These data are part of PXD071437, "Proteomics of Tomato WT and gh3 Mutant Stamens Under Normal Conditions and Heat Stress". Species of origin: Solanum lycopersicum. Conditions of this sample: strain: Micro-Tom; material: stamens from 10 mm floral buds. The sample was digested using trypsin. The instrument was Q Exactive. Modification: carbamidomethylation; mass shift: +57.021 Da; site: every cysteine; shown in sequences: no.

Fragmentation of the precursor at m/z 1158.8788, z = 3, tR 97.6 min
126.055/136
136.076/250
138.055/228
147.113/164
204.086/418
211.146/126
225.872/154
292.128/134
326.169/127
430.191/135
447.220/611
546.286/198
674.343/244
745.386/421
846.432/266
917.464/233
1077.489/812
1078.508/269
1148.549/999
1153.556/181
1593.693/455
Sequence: YTTPLDGLGASVSTVYQQGCDIACATAQVDNAK (confidence 0.90)
Calculated monoisotopic mass: 3473.6079 Da; Bonds covered: 10 of 32; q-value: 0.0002; Neutral mass: 3473.615 Da
Peak labels: 1148.549 (y11), 1077.489 (y10), 447.220 (y4), 1593.693 (y15), 745.386 (y7), 846.432 (y8), 136.076 (immonium Y), 674.343 (y6), 917.464 (y9), 546.286 (y5), 147.113 (y1), 430.191 (y4-NH3), 292.128 (int YQ), 326.169 (int PLD), 211.146 (int PL)